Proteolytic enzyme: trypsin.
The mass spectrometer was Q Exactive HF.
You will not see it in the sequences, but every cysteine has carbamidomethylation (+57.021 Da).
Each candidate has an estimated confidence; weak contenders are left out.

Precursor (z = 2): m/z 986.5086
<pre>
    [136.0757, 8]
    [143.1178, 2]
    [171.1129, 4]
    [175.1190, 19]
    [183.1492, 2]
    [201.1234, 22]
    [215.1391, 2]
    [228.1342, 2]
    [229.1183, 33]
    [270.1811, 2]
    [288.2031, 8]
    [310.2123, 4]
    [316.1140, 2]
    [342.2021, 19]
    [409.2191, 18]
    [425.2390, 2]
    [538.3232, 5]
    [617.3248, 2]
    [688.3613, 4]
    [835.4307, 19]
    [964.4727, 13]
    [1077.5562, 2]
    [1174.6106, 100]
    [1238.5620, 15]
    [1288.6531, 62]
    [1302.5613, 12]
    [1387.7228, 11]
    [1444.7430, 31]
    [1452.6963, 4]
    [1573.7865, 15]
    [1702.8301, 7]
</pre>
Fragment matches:
* 175.12 = y1 +R
* 288.20 = y2 +L
* 617.32 = y5 +AEQ(deam)
* 688.36 = y6 +A
* 835.43 = y7 +F
* 964.47 = y8 +E
* 1077.56 = y9 +L
* 1174.61 = y10 +P
* 1288.65 = y11 +N
* 1387.72 = y12 +V
* 1444.74 = y13 +G
* 1573.79 = y14 +E
* 1702.83 = y15 +E
* 171.11 = b2 +GL
* 270.18 = b3 +V
* 143.12 = a2
* 201.12 = int VE-CO
* 229.12 = int VE
* 316.11 = int EEG
* 342.20 = int LVE
Likeliest peptide: GLVEEGVNPLEFAAEQ(deam)LR 95%
Molecular formula: C87H138N22O30
Calculated monoisotopic mass: 1970.9949 Da
Intensity explained: 83%
Measured neutral mass: 1971.003 Da
Residues the ladder does not order: G1-L2, A14-Q16